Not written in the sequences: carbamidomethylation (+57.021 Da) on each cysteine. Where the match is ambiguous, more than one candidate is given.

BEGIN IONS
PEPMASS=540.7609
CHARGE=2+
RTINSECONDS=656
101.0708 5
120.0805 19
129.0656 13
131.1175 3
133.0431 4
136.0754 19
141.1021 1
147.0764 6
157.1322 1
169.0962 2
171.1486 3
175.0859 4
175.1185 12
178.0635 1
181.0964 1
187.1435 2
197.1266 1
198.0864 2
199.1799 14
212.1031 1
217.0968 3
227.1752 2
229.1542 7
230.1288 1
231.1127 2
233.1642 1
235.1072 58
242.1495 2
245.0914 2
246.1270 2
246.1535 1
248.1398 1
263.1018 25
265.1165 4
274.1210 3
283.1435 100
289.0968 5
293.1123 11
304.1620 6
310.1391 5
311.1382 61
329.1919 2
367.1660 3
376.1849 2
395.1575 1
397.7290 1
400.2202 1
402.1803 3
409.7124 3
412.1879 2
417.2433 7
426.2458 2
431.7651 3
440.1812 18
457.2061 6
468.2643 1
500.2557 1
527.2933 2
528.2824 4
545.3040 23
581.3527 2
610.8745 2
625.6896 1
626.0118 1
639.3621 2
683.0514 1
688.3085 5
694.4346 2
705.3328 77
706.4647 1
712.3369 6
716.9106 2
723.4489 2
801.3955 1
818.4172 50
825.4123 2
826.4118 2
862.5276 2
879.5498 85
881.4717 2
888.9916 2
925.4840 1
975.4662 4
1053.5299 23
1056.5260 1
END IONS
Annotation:
y1 +R 175.1185
y2 +E 304.1620
y3 +I 417.2433
y4 +Q 545.3040
y5 +C 705.3328
y6 +L 818.4172
y6(2+) 409.7124
b2 +DF 263.1018
b3 +L 376.1849
y3-17 400.2202
y4-18 527.2933
y5-17 688.3085
y6-17 801.3955
b2-18 245.0914
a2 235.1072
int(LCQ) 402.1803
Imm-Q 101.0708
Imm-F 120.0805
Imm-C(cam) 133.0431
Possible identities:
1. DFLCQIER - 0.99
PTMs: only the fixed ones
Explained intensity: 39%
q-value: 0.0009
Residues the ladder does not order: D1-F2

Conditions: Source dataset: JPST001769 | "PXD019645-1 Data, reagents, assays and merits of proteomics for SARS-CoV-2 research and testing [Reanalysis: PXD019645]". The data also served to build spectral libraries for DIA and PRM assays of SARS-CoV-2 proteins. The peptides result from digestion with trypsin. MS/MS acquired on Orbitrap Fusion Lumos.